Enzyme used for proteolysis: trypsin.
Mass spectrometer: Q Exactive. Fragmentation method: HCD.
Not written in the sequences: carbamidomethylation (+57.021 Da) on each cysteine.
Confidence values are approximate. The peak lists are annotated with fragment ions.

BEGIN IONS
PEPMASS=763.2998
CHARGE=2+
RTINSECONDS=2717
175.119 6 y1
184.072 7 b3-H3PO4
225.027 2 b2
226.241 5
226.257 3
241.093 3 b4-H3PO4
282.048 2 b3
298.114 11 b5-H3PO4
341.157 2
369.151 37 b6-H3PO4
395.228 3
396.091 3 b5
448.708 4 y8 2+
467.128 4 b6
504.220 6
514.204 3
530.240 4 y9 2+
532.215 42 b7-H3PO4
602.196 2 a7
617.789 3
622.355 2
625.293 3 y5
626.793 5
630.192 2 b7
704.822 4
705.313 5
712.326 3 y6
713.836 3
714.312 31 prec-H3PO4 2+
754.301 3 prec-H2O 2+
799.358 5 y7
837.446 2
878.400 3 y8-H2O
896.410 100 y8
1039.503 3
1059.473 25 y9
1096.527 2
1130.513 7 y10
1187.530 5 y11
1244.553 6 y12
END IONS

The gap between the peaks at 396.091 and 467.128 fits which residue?
The observed gap, 71.037, agrees with the residue mass of alanine (A), 71.037.

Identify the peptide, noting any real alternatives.
S[+79.9663]GGGGAYPSSSTFDR
Posterior probability: 99%
Lower-ranked matches: n/a

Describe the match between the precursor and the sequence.
Expected m/z 763.3014; deviation -2.1 ppm.

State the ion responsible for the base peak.
m/z 896.410 corresponds to y8, i.e. the last 8 residues (PSSSTFDR), charge 1+.